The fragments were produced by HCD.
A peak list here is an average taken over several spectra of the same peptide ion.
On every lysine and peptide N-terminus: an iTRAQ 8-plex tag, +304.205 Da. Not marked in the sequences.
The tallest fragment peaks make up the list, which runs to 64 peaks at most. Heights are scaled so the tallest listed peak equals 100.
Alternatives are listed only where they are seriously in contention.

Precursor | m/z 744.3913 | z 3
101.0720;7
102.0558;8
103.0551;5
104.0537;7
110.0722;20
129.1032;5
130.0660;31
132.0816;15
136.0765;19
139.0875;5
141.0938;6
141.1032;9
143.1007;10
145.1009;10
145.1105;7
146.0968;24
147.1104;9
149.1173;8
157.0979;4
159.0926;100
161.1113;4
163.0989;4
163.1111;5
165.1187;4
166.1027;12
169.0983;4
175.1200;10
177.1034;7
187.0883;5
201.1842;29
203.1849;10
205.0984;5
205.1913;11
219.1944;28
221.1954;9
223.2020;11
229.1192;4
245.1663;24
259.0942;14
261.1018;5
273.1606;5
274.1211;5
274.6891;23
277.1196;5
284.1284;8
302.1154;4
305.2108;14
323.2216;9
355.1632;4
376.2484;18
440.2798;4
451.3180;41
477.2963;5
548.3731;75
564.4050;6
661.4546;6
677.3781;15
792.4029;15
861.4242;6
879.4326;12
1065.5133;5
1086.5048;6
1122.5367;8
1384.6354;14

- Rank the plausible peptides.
  ATAEN[+0.9840]SWGFDWLPK [0.99]

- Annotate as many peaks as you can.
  {"102.0558": "imm E", "159.0926": "imm W", "177.1034": "internal GF-CO", "205.0984": "internal GF", "274.1211": "internal SW", "274.6891": "y2²⁺", "302.1154": "internal DW", "305.2108": "whole tag", "376.2484": "b1", "451.3180": "y1", "477.2963": "b2", "548.3731": "y2", "661.4546": "y3", "677.3781": "b4", "792.4029": "b5", "861.4242": "b6-H2O", "879.4326": "b6", "1065.5133": "b7", "1122.5367": "b8", "1384.6354": "b10"}

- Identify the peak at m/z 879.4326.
  m/z 879.4326 is due to b6, that is, the first 6 residues (ATAENS), charge 1+.

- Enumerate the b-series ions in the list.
  b1, b2, b4, b5, b6, b7, b8 and b10.

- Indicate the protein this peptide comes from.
  Formate dehydrogenase-O major subunit (fdoG, P32176), residues 517 to 530.

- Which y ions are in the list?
  y1, y2 and y3.